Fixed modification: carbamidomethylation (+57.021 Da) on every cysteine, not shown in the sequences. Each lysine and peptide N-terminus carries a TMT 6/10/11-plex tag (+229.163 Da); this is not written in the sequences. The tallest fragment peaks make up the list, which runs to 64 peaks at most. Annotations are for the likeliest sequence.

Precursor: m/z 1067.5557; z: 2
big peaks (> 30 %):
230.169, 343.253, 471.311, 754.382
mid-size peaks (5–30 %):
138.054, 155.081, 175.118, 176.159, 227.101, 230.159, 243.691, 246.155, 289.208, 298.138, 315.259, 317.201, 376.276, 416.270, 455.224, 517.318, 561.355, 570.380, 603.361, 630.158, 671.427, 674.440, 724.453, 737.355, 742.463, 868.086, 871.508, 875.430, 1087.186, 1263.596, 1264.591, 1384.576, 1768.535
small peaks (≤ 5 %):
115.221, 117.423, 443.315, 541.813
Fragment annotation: y1 +R (175.12), y2 +A (246.16), y8 (754.38), y13 (1263.60), b1 +I (343.25), b2 +Q (471.31), b3 +V (570.38), b4 +T (671.43), b5 +A (742.46), b6 +E (871.51), y4-17 (455.22), y8-17 (737.36), b5-18 (724.45), a1 (315.26), a2 (443.32), internal-GP (155.08), internal-EP (227.10), internal-AEP (298.14), tag ion (230.17), y13 13C (1264.59)
Leading candidate: IQVTAEPEAPDGPAGPEAR
Est. probability: 99%
Elemental formula: C89[13C]4H149N24[15N]O32
Theoretical neutral mass: 2133.0905 Da
Precursor error: +3.0 ppm
Intensity explained: 75%
Bond coverage: 9 of 18
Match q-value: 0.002
Protein match: Ankyrin repeat domain-containing protein SOWAHC (SOWAHC, Q53LP3)
Organism: Homo sapiens

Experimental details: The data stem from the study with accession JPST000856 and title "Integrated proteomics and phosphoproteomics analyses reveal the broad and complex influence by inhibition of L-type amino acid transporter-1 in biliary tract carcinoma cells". This one is from Homo sapiens. Cells treated with JPH203 for 1 day; proteins digested, TMT-labelled, phosphopeptides enriched by immobilized metal affinity chromatography (IMAC) or whole proteome analysed; fractionated; LC-MS/MS on Q Exactive with MS2-based TMT quantitation. Recorded for this sample: strain: KKU-213; material: biliary tract cancer cells; extract: whole proteome. Digestion of the proteins employed trypsin. Instrument: Q Exactive.